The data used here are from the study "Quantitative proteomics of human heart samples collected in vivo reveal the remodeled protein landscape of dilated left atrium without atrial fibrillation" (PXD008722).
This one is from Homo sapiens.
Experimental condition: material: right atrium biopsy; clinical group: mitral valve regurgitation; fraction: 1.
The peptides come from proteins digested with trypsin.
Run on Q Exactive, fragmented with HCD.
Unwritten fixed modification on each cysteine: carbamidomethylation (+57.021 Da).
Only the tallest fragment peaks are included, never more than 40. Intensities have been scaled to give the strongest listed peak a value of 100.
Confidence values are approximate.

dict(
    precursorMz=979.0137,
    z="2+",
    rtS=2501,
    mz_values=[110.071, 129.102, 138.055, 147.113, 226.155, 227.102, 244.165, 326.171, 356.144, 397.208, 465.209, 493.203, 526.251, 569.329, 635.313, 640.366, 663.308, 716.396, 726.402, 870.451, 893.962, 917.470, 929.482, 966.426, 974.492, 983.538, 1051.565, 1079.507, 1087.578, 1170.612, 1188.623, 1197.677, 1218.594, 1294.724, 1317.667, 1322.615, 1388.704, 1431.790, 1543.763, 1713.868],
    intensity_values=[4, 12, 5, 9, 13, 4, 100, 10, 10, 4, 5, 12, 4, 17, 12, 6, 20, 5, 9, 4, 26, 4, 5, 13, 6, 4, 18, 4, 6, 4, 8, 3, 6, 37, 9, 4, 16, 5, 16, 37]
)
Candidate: VAPEEHPTLLTEAPLN(deam)PK
Estimated confidence: 99%
Other candidates: n/a
Theoretical neutral mass: 1956.0204 Da; Mass error: -3.9 ppm; Matched intensity: 84%; Cleavages seen: 13 of 17; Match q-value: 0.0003; Precursor neutral mass: 1956.013 Da; Stretches of unproven order: P3-E4, T8-L9, P14-N16
Ion assignments:
- 244.165: y2
- 1713.868: b16
- 1294.724: y12
- 893.962: y16²⁺
- 663.308: b6
- 569.329: y5
- 1388.704: b13
- 226.155: y2-H2O
- 493.203: internal PEEH
- 635.313: a6
- 129.102: y1-H2O
- 356.144: internal PEE
- 326.171: internal PLN(deam)
- 1317.667: b12
- 147.113: y1
- 1188.623: b11
- 1087.578: b10
- 974.492: b9
- 640.366: y6
- 716.396: y13²⁺
- 1431.790: y13
- 465.209: internal EHPT
- 929.482: y17²⁺
- 227.102: internal PE
- 110.071: imm(H)
- 397.208: b4
- 870.451: y8
- 1170.612: b11-H2O
- 983.538: y9
- 526.251: b5
- 1197.677: y11